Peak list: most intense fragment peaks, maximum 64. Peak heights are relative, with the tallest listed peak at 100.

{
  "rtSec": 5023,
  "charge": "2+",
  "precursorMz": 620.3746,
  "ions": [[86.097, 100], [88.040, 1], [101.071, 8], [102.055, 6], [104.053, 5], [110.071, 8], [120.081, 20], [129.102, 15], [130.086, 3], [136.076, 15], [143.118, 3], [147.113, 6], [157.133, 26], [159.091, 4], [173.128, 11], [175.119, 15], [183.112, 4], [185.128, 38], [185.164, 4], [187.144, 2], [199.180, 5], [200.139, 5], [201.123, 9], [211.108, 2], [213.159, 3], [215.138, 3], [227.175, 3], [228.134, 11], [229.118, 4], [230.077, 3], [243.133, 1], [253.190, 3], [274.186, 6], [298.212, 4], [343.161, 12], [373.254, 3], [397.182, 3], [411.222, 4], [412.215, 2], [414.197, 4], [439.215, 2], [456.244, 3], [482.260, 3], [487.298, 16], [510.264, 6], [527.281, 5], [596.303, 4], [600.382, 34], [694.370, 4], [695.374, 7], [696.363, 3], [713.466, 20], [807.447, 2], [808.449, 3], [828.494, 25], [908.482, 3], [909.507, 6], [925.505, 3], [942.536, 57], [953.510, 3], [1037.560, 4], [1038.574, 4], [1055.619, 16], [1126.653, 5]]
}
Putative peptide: LAINDILNVVR - 0.99
Chemical formula: C55H98N16O16; Calculated mass: 1238.7347 Da; Mass error: -0.0 ppm; Intensity explained: 69%; Bond coverage: 10 of 10; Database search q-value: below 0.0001; Protein match: Ero1-like protein (A0A7M7G6K9); Protein positions: 359-369; Protein's organism: Nasonia vitripennis; Order taken from the database: none
Identified fragments: y1 = 175.119; y2 = 274.186; y3 = 373.254; y4 = 487.298; y5 = 600.382; y6 = 713.466; y7 = 828.494; y8 = 942.536; y9 = 1055.619; y10 = 1126.653; b2 = 185.128; b3 = 298.212; b5 = 527.281; y8-NH3 = 925.505; a2 = 157.133; IL-CO internal = 199.180; IN-CO internal = 200.139; DI-CO internal = 201.123; IL internal = 227.175; IN internal = 228.134; DI internal = 229.118; ND internal = 230.077; IND internal = 343.161; AIND internal = 414.197; INDI internal = 456.244; imm L/I = 86.097; imm D = 88.040

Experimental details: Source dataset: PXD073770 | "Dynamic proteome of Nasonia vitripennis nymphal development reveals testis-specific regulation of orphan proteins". Species of origin: Nasonia vitripennis. Digested with trypsin. Spectra were acquired on Q Exactive HF.